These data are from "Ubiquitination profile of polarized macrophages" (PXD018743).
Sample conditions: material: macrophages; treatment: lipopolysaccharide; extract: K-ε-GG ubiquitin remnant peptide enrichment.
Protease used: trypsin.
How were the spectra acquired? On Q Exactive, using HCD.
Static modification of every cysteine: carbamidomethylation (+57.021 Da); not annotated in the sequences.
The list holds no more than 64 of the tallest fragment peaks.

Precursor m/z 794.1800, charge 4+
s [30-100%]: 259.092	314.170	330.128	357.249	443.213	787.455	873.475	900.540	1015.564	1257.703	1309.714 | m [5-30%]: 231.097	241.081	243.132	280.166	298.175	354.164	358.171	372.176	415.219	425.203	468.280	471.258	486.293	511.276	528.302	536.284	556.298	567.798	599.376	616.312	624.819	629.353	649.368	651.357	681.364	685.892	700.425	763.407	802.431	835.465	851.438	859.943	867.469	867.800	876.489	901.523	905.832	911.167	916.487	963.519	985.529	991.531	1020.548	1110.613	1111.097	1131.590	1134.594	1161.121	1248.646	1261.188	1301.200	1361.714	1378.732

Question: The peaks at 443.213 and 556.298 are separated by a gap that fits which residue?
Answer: The gap is 113.085, which matches leucine or isoleucine (L/I), residue mass 113.084.

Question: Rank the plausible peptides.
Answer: LAEELPSLTHLNLSGNNLK[GG]DISTLEPLK
Estimated confidence: confident

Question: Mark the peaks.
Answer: 357.249 [y3] | 486.293 [y4] | 599.376 [y5] | 700.425 [y6] | 787.455 [y7] | 900.540 [y8] | 1015.564 [y9] | 1257.703 [y10] | 629.353 [y10++] | 685.892 [y11++] | 985.529 [y17++] | 1110.613 [y19++] | 1161.121 [y20++] | 1261.188 [y22++] | 1309.714 [y23++] | 873.475 [y23+++] | 911.167 [y24+++] | 314.170 [b3] | 443.213 [b4] | 556.298 [b5] | 468.280 [y4-H2O] | 1301.200 [y23-NH3++] | 425.203 [b4-H2O] | 835.465 [b8-H2O] | 415.219 [a4] | 528.302 [a5] | 231.097 [internal-EE-CO] | 241.081 [internal-EE-H2O] | 243.132 [internal-EL] | 259.092 [internal-EE] | 280.166 [internal-LPS-H2O] | 298.175 [internal-LPS] | 330.128 [internal-AEE] | 354.164 [internal-EEL-H2O] | 358.171 [internal-K[GG]D] | 372.176 [internal-EEL] | 471.258 [internal-LK[GG]D] | 536.284 [internal-PSLTH] | 649.368 [internal-PSLTHL]

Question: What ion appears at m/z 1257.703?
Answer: At m/z 1257.703 the ion is y10, which denotes the last 10 residues (KDISTLEPLK), charge 1+.

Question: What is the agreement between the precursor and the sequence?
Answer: The theoretical m/z is 794.1818, which gives an error of -2.2 ppm.